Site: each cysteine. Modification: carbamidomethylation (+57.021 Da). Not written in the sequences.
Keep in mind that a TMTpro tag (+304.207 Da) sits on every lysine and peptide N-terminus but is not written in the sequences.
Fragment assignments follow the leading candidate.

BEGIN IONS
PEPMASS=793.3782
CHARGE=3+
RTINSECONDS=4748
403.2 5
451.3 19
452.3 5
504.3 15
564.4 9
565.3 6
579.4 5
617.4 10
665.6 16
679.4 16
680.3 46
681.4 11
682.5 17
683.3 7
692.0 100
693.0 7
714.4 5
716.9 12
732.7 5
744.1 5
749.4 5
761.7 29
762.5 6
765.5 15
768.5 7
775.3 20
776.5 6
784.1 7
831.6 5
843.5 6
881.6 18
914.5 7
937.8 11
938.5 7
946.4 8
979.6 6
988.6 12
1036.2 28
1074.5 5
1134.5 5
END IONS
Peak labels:
403.2 y3
504.3 y4
617.4 y5
831.6 y7
946.4 y8
768.5 y14 2+
714.4 b3
843.5 b4
914.5 b5
716.9 b10 2+
881.6 b13 2+
937.8 b14 2+
988.6 b15 2+
765.5 b11-H2O 2+
979.6 b15-H2O 2+
1036.2 b16-H2O 2+
Possible identities:
  FYVEACDDGADDVLTIDR (0.90)
PTMs: only the fixed ones; Theoretical neutral mass: 2377.1068 Da; Error: +2.5 ppm; Backbone bonds with an ion: 8 of 17; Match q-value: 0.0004; Residues whose order the peaks leave open: F1-V3, C6-A10, D12-V13, I16-R18

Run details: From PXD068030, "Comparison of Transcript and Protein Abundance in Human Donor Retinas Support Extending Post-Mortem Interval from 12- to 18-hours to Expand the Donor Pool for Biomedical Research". Derived from Homo sapiens. Sample conditions: material: retina (macular punch inferior to fovea); mixed in multiplex: post-mortem interval 12 h and 18 h, 7 donors; fraction: high pH fraction 20% acetonitrile. The enzyme used for digestion was trypsin. Measured on Orbitrap Eclipse (CID). Fragments were measured at unit resolution, so match them within 0.5 m/z.